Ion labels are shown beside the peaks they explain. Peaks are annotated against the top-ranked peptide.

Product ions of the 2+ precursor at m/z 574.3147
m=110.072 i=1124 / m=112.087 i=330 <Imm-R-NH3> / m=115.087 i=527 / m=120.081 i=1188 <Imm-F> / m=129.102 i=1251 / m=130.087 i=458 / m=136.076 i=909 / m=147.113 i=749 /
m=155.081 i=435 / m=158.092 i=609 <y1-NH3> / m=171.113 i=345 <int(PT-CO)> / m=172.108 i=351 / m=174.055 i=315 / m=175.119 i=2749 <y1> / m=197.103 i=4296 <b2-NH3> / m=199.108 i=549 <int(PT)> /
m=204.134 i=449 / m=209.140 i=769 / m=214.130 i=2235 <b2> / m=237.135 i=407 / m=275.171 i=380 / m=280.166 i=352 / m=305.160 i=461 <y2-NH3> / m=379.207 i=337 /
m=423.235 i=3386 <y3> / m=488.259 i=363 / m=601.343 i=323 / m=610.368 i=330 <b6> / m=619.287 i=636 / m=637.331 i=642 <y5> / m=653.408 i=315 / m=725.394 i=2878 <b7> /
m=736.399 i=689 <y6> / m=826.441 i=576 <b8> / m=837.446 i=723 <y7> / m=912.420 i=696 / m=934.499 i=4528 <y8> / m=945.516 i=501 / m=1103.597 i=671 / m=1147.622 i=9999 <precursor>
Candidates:
  GRPTVVDTFR (99%)
Modified residues: none; Formula: C50H82N16O15; Mass error: +0.3 ppm; Cleavages seen: 8 of 9; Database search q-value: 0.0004

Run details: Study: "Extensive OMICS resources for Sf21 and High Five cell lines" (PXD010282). Species in the dataset: Spodoptera frugiperda and Trichoplusia ni. Recorded for this sample: strain: Sf21; material: cells; extract: tryptic peptides, high pH reversed-phase prefractionated; method: MaxQuant Andromeda peak list, HCD FTMS. The protein sample was treated with trypsin for digestion. These are deconvoluted peaks, so an ion of higher charge, the precursor included, can appear at its 1+ m/z.